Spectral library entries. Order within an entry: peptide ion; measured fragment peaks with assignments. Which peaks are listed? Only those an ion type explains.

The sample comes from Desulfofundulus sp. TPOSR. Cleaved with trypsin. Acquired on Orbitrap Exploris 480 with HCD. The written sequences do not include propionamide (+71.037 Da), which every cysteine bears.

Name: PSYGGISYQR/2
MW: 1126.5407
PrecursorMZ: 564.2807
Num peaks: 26
101.0718 2 imm Q
136.0762 30 imm Y
143.1189 4 int(GI-CO)
157.0978 38 a2+
167.0819 13 b2-H2O+
171.1131 8 int(GI)
175.1199 12 y1+
185.0928 41 b2+
286.1535 3 y2-NH3+
303.1780 3 y2+
330.1457 11 b3-H2O+
348.1549 4 b3+
405.1777 3 b4+
444.1883 2 b5-H2O+
449.2124 3 y3-NH3+
466.2448 4 y3+
472.2410 2 y8++
553.2761 29 y4+
666.3606 8 y5+
723.3819 27 y6+
763.3826 2 y7-NH3+
780.4028 78 y7+
926.4464 3 y8-NH3+
943.4669 88 y8+
1012.4924 7 y9-H2O+
1030.4993 100 y9+
Match confidence: almost certain

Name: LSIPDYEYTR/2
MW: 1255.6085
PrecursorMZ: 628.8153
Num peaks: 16
136.0765 2 imm Y
173.1291 5 a2+
175.1196 7 y1+
183.1138 4 b2-H2O+
185.0928 6 int(PD-CO)
201.1254 12 b2+
213.0878 8 int(PD)
296.1986 9 b3-H2O+
439.2340 5 y3+
472.2136 38 y7++
528.7548 3 y8++
731.3385 24 y5+
846.3665 16 y6+
943.4202 100 y7+
1056.5024 3 y8+
1143.5370 5 y9+
Match confidence: almost certain

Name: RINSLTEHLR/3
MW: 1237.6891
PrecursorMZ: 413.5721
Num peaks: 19
102.0557 16 imm E
110.0717 49 imm H
175.1195 23 y1+
213.1359 21 y3++
288.2045 21 y2+
328.1819 10 y5++
384.2385 21 b3+
384.7260 8 y6++
407.5692 24 p-H2O+++
425.2624 46 y3+
443.2754 15 a4+
471.2690 100 b4+
536.2964 10 y4-H2O+
554.3089 46 y4+
556.3562 13 a5+
584.3544 33 b5+
655.3549 91 y5+
667.3904 10 b6-H2O+
814.4393 12 b7+
Match confidence: almost certain

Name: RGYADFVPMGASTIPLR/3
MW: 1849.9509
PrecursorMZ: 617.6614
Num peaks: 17
104.0537 9 imm M
120.0812 27 imm F
136.0764 11 imm Y
175.1200 17 y1+
286.1235 11 int(PMG)
385.2576 22 y3+
498.3452 9 y4+
521.7922 41 y10++
563.2577 44 b5+
686.4244 23 y6+
710.3281 67 b6+
757.4586 15 y7+
781.4019 40 a7+
809.3991 100 b7+
814.4783 66 y8+
945.5254 23 y9+
1042.5824 46 y10+
Match confidence: almost certain

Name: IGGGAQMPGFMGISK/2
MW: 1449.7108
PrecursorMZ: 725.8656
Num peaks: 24
104.0538 12 imm M
120.0812 16 imm F
127.0874 7 int(PG-CO)
129.1029 30 y1-H2O+
130.0870 6 y1-NH3+
143.1185 7 a2+
147.1137 11 y1+
155.0828 5 int(PG)
171.1145 7 b2+
234.1464 9 y2+
243.1090 16 int(GGGA)
404.2528 11 y4+
484.2536 10 b6+
490.2139 5 int(PGFMG)
535.2918 6 y5+
603.2998 9 y12-H2O++
717.3575 5 p-NH3++
818.4355 5 y8-H2O+
836.4379 100 y8+
967.4822 26 y9+
1078.5217 13 y10-NH3+
1095.5361 10 y10+
1166.5800 5 y11+
1337.6549 7 y14+
Match confidence: almost certain